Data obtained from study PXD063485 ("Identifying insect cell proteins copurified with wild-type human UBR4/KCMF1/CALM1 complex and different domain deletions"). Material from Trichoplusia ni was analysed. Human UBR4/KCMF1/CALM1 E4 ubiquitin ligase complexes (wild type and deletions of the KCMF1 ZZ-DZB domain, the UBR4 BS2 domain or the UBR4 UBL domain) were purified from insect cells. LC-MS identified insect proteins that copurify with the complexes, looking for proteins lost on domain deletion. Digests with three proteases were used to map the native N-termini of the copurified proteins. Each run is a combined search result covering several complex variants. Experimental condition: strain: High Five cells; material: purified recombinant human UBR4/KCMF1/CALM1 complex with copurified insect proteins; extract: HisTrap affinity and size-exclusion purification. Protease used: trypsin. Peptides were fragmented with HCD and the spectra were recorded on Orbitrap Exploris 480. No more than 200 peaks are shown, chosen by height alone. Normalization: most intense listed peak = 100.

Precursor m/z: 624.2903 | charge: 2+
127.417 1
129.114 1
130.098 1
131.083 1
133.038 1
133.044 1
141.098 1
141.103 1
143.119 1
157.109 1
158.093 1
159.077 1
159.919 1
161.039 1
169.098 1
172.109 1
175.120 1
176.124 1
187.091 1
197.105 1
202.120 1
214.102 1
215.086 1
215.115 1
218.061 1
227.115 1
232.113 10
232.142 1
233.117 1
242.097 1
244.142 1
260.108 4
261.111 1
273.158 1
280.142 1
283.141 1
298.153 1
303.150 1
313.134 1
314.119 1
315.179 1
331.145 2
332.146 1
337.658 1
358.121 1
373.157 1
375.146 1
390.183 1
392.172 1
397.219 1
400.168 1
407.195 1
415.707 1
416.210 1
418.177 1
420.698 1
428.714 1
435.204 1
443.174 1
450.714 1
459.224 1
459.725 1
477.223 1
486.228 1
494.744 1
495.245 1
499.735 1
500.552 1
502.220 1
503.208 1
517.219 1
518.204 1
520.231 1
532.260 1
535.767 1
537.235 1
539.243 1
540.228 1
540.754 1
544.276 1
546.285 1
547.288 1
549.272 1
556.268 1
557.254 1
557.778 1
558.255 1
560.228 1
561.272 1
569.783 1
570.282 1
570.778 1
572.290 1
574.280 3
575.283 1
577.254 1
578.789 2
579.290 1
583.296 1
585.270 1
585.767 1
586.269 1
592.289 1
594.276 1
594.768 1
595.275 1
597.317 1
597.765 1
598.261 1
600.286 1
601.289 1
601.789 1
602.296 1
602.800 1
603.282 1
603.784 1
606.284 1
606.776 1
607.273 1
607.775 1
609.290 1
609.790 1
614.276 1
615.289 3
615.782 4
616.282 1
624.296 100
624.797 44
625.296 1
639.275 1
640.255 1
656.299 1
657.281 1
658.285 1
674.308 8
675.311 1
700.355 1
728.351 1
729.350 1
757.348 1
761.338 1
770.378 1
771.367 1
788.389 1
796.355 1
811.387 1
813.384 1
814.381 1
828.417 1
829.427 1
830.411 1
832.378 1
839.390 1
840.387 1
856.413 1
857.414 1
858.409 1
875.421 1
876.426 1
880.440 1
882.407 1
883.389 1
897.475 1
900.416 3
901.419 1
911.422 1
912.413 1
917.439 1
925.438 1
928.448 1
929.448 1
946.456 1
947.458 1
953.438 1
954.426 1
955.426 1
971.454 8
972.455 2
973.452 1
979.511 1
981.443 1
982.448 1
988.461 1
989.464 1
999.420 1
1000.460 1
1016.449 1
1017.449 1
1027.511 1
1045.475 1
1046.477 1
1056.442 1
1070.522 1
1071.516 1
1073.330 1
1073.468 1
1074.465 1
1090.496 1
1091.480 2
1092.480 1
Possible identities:
#1 C(+57.02)VASRPGQC(+57.02)GR (prob. 0.99)
Elemental formula: C47H82N20O16S2; Precursor mass error: +0.1 ppm; Share of listed intensity explained: 91%; Bond coverage: 10 of 10; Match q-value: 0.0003; Termini: one end was not made by the enzyme; Residues whose order the peaks leave open: none
Matched peaks:
175.120 → y1
232.142 → y2
392.172 → y3
520.231 → y4
577.254 → y5
674.308 → y6
337.658 → y6²⁺
830.411 → y7
415.707 → y7²⁺
917.439 → y8
459.224 → y8²⁺
494.744 → y9²⁺
544.276 → y10²⁺
260.108 → b2
331.145 → b3
418.177 → b4
574.280 → b5
728.351 → b7
856.413 → b8
428.714 → b8²⁺
1016.449 → b9
1073.468 → b10
537.235 → b10²⁺
157.109 → y1-H2O
158.093 → y1-NH3
215.115 → y2-NH3
375.146 → y3-NH3
502.220 → y4-H2O
503.208 → y4-NH3
560.228 → y5-NH3
657.281 → y6-NH3
813.384 → y7-NH3
407.195 → y7-NH3²⁺
900.416 → y8-NH3
450.714 → y8-NH3²⁺
971.454 → y9-NH3
486.228 → y9-NH3²⁺
1070.522 → y10-NH3
535.767 → y10-NH3²⁺
242.097 → b2-H2O
313.134 → b3-H2O
400.168 → b4-H2O
556.268 → b5-H2O
557.254 → b5-NH3
839.390 → b8-NH3
999.420 → b9-NH3
1056.442 → b10-NH3
133.044 → a1
232.113 → a2
303.150 → a3
390.183 → a4
546.285 → a5
700.355 → a7
828.417 → a8
1045.475 → a10
615.289 → prec-H2O²⁺
615.782 → prec-NH3²⁺
624.296 → prec²⁺
131.083 → AS-CO internal
159.077 → AS internal
218.061 → C(+57.02)G internal
244.142 → SR internal
283.141 → PGQ internal
315.179 → ASR internal
443.174 → PGQC(+57.02) internal
129.114 → R immonium
176.124 → y1 13C
233.117 → a2 13C
261.111 → b2 13C
332.146 → b3 13C
416.210 → y7²⁺ 13C
459.725 → y8²⁺ 13C
495.245 → y9²⁺ 13C
547.288 → a5 13C
558.255 → b5-NH3 13C
575.283 → b5 13C
616.282 → prec-NH3²⁺ 13C
624.797 → prec²⁺ 13C
625.296 → prec²⁺ 13C2
658.285 → y6-NH3 13C
675.311 → y6 13C
729.350 → b7 13C
814.381 → y7-NH3 13C
829.427 → a8 13C
840.387 → b8-NH3 13C
857.414 → b8 13C
901.419 → y8-NH3 13C
972.455 → y9-NH3 13C
973.452 → y9-NH3 13C2
1017.449 → b9 13C
1046.477 → a10 13C
1071.516 → y10-NH3 13C
1074.465 → b10 13C